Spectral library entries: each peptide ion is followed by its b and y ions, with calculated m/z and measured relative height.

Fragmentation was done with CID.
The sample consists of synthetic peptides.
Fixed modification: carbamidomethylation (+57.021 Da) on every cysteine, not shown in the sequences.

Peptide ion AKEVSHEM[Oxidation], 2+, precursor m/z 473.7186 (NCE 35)
166.053;0.090 (y1),
200.139;0.280 (b2),
258.145;0.020 (b5 2+),
295.096;0.060 (y2),
326.674;0.010 (b6 2+),
329.182;0.170 (b3),
374.153;0.010 (y6 2+),
391.196;0.080 (b7 2+),
428.250;0.180 (b4),
432.155;0.140 (y3),
438.200;0.240 (y7 2+),
515.282;0.040 (b5),
519.187;0.380 (y4),
618.255;0.350 (y5),
652.341;0.120 (b6),
747.298;1.000 (y6),
781.384;0.160 (b7)

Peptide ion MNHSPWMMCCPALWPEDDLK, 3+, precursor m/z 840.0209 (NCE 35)
260.197;0.010 (y2),
284.121;0.010 (b5 2+),
358.677;0.020 (y6 2+),
375.224;0.020 (y3),
383.150;0.010 (b3),
442.681;0.040 (b7 2+),
451.716;0.030 (y7 2+),
470.182;0.030 (b4),
490.251;0.020 (y4),
508.201;0.020 (b8 2+),
543.777;0.020 (y9 2+),
567.234;0.020 (b5),
588.216;0.050 (b9 2+),
592.303;0.150 (y10 2+),
619.293;0.010 (y5),
668.232;0.180 (b10 2+),
672.319;0.120 (y11 2+),
716.346;0.800 (y6),
752.334;0.330 (y12 2+),
753.314;0.140 (b6),
808.819;0.700 (b13 2+),
817.854;0.210 (y13 2+),
883.374;0.060 (y14 2+),
884.354;0.200 (b7),
901.858;0.380 (b14 2+),
902.425;1.000 (y7),
950.385;0.040 (b15 2+),
976.414;0.090 (y15 2+),
1015.509;0.250 (y8),
1024.941;0.060 (y16 2+),
1068.457;0.030 (y17 2+),
1072.419;0.020 (b17 2+),
1086.547;0.090 (y9),
1129.933;0.060 (b18 2+),
1136.986;0.050 (y18 2+),
1175.425;0.060 (b9),
1183.599;0.300 (y10),
1186.475;0.070 (b19 2+),
1194.007;0.020 (y19 2+),
1335.456;0.110 (b10),
1343.630;0.060 (y11),
1503.661;0.020 (y12),
1616.630;0.020 (b13)

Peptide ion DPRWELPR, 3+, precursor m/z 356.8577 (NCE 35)
136.589;0.060 (y2 2+),
175.119;0.060 (y1),
185.098;0.070 (b3 2+),
193.132;0.050 (y3 2+),
213.087;0.030 (b2),
272.172;1.000 (y2),
278.137;0.160 (b4 2+),
342.659;0.540 (b5 2+),
350.692;0.030 (y5 2+),
369.188;0.060 (b3),
385.256;0.710 (y3),
399.201;0.450 (b6 2+),
428.743;0.190 (y6 2+),
477.269;0.070 (y7 2+),
514.298;0.090 (y4),
555.267;0.070 (b4),
684.310;0.210 (b5),
700.378;0.010 (y5)

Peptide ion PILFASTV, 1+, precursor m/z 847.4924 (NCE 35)
306.166;0.030 (y3),
324.228;0.200 (b3),
471.297;0.370 (b4),
524.271;0.250 (y5),
542.334;1.000 (b5),
629.366;0.730 (b6),
637.356;0.180 (y6),
730.413;0.390 (b7)

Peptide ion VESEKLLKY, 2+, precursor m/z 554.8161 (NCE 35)
182.081;0.271 (y1),
229.118;0.486 (b2),
310.176;0.286 (y2),
316.150;0.057 (b3),
397.245;0.043 (y6 2+),
400.232;0.029 (b7 2+),
423.260;0.114 (y3),
440.761;0.600 (y7 2+),
445.193;0.057 (b4),
464.279;0.843 (b8 2+),
505.282;0.343 (y8 2+),
536.344;0.414 (y4),
573.288;0.057 (b5),
664.439;0.171 (y5),
686.372;0.171 (b6),
793.482;0.071 (y6),
799.456;0.800 (b7),
880.514;1.000 (y7),
927.551;0.514 (b8),
1009.556;0.071 (y8)

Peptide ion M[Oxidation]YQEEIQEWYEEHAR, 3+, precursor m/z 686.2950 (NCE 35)
246.156;0.035 (y2),
311.106;0.123 (b2),
383.215;0.053 (y3),
402.685;0.053 (y6 2+),
439.165;0.105 (b3),
495.725;0.123 (y7 2+),
512.258;0.070 (y4),
560.246;0.088 (y8 2+),
568.207;0.053 (b4),
624.276;0.193 (y9 2+),
641.300;0.211 (y5),
697.250;0.035 (b5),
745.339;0.333 (y11 2+),
804.363;0.158 (y6),
810.334;0.895 (b6),
873.890;1.000 (y13 2+),
938.392;0.035 (b7),
955.421;0.246 (y14 2+),
990.443;0.088 (y7),
1067.435;0.070 (b8),
1119.485;0.053 (y8)

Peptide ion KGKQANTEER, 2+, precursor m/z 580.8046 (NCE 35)
175.119;0.137 (y1),
186.124;0.082 (b2),
304.162;0.671 (y2),
314.219;0.164 (b3),
424.199;0.082 (y7 2+),
429.227;0.151 (b8 2+),
488.246;0.384 (y8 2+),
493.749;0.151 (b9 2+),
516.757;0.699 (y9 2+),
534.252;0.123 (y4),
627.357;0.055 (b6),
648.295;0.219 (y5),
719.332;0.794 (y6),
728.405;0.041 (b7),
847.390;1.000 (y7),
857.448;0.671 (b8),
975.485;0.096 (y8),
986.490;0.164 (b9),
1032.507;0.438 (y9)

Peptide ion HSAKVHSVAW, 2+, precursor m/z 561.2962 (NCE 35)
205.097;0.060 (y1),
225.098;0.110 (b2),
276.134;0.120 (y2),
296.135;0.020 (b3),
374.198;0.020 (b7 2+),
375.203;0.020 (y3),
424.230;0.390 (b4),
459.251;1.000 (b9 2+),
462.235;0.040 (y4),
492.767;0.090 (y9 2+),
523.299;0.060 (b5),
599.294;0.060 (y5),
660.358;0.090 (b6),
698.362;0.030 (y6),
747.390;0.030 (b7),
826.457;0.040 (y7),
846.458;0.120 (b8),
897.494;0.120 (y8),
917.495;0.040 (b9),
984.526;0.110 (y9)

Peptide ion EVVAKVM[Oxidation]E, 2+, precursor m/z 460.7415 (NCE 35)
148.060;0.240 (y1),
229.118;0.270 (b2),
295.096;0.470 (y2),
328.187;0.060 (b3),
346.686;1.000 (y6 2+),
387.215;0.090 (b7 2+),
394.164;0.420 (y3),
396.220;0.490 (y7 2+),
399.224;0.020 (b4),
522.259;0.690 (y4),
527.319;0.020 (b5),
593.296;0.810 (y5),
692.365;0.530 (y6),
773.423;0.070 (b7),
791.433;0.030 (y7)

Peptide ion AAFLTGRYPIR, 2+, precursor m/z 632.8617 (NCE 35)
288.203;0.024 (y2),
290.150;0.293 (b3),
352.714;0.012 (y5 2+),
359.206;0.012 (b7 2+),
381.224;0.037 (y6 2+),
385.256;0.329 (y3),
403.234;0.061 (b4),
431.748;0.073 (y7 2+),
440.737;0.024 (b8 2+),
488.290;0.122 (y8 2+),
489.264;0.037 (b9 2+),
504.282;0.073 (b5),
545.806;0.012 (b10 2+),
548.319;0.451 (y4),
561.825;0.171 (y9 2+),
597.343;0.061 (y10 2+),
704.420;0.024 (y5),
717.404;0.366 (b7),
761.442;0.085 (y6),
862.489;0.110 (y7),
880.468;0.281 (b8),
975.573;0.012 (y8),
977.520;0.024 (b9),
1090.604;1.000 (b10)

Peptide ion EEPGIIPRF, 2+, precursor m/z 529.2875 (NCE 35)
166.086;0.010 (y1),
259.092;0.050 (b2),
322.187;0.020 (y2),
400.245;1.000 (y7 2+),
419.240;0.230 (y3),
446.748;0.040 (b8 2+),
532.324;0.020 (y4),
639.335;0.030 (b6),
645.408;0.010 (y5),
702.430;0.020 (y6),
799.482;0.140 (y7),
892.489;0.010 (b8)

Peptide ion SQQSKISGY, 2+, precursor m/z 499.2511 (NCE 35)
182.081;0.210 (y1),
216.098;0.480 (b2),
239.103;0.190 (y2),
326.135;0.210 (y3),
344.156;0.130 (b3),
391.706;0.040 (y7 2+),
408.714;0.050 (b8 2+),
431.188;0.070 (b4),
439.219;0.160 (y4),
455.735;0.040 (y8 2+),
559.283;0.130 (b5),
567.314;0.110 (y5),
654.346;0.490 (y6),
672.367;0.300 (b6),
759.400;0.260 (b7),
782.404;1.000 (y7),
816.421;0.180 (b8)

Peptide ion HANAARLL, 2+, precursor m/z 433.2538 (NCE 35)
209.103;0.560 (b2),
245.186;0.020 (y2),
311.164;0.120 (b6 2+),
323.146;0.040 (b3),
367.706;0.110 (b7 2+),
394.183;0.050 (b4),
401.287;0.040 (y3),
465.220;0.020 (b5),
472.324;0.090 (y4),
543.361;0.210 (y5),
657.404;1.000 (y6),
728.441;0.430 (y7)